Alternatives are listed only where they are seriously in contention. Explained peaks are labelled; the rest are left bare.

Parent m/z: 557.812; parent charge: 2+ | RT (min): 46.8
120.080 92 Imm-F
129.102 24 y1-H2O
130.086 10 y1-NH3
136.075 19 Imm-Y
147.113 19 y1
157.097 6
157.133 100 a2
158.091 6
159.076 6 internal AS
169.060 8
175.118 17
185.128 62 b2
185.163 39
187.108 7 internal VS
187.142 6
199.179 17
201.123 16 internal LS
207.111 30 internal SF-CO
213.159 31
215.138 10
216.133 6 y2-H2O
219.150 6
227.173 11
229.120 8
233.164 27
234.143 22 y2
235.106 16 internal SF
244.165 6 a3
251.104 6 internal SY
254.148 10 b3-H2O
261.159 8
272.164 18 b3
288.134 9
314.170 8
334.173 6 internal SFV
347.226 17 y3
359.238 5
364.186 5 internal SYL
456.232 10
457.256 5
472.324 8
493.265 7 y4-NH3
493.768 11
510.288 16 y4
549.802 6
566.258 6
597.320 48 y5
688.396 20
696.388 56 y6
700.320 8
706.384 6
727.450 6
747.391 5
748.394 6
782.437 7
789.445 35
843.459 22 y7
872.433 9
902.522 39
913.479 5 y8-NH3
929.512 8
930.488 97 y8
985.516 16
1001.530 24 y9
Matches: {"LASFVSYLSK": 0.99}
PTMs: none
Calculated mass: 1113.6070 Da
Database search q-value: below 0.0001
Protein match: Tetratricopeptide repeat protein 5 OB fold domain-containing protein (CELE_Y37E3.1, Q9BKU9)
Location: 257-266
Taxon: Caenorhabditis elegans
Observed mass: 1113.609 Da
Order not fixed by the main ion series: none

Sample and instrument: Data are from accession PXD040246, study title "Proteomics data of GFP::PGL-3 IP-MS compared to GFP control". The biological material was derived from Caenorhabditis elegans. The sample: material: embryos; treatment: heat stress (26 °C); extract: GFP-Trap immunoprecipitation. Peptides were generated by digestion with trypsin. MS instrument: Orbitrap Exploris 480 | fragmentation: HCD.